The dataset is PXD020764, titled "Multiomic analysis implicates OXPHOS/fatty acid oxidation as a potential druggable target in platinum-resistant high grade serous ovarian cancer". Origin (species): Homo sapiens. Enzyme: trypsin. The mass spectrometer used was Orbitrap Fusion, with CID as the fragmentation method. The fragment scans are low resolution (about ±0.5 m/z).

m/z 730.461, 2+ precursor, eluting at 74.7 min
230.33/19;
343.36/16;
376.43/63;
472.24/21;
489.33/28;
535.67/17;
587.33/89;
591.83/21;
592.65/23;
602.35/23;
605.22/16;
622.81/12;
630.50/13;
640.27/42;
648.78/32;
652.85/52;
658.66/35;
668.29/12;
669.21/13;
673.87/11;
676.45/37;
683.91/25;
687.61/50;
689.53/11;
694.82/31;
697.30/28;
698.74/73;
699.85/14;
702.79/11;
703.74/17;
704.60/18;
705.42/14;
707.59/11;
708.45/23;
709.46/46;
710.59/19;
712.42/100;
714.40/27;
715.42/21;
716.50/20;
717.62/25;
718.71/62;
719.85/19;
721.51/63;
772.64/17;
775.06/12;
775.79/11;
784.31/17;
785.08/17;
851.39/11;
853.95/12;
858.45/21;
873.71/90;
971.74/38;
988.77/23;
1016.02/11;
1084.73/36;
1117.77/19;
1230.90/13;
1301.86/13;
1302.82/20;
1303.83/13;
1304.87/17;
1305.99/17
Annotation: y1+ at 376.43, y2+ at 489.33, y3+ at 602.35, y4+ at 772.64, y5+ at 873.71, y6+ at 988.77, y7+ at 1117.77, b1+ at 343.36, b2+ at 472.24, b3+ at 587.33, b5+ at 858.45, b6+ at 971.74, b7+ at 1084.73, prec-H2O++ at 721.51
Best hit: (tmt)-LEDTK(ac)LIK(tmt)
How sure: 99%
Other possibilities: none found
Molecular formula: C61[13C]8H120N12[15N]2O19
Calculated monoisotopic mass: 1458.9063 Da
Backbone bonds with an ion: 7 of 7
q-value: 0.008
Protein: T-complex protein 1 subunit epsilon (CCT5, P48643)
Location: 219-226
Organism: Homo sapiens
Precursor neutral mass: 1458.907 Da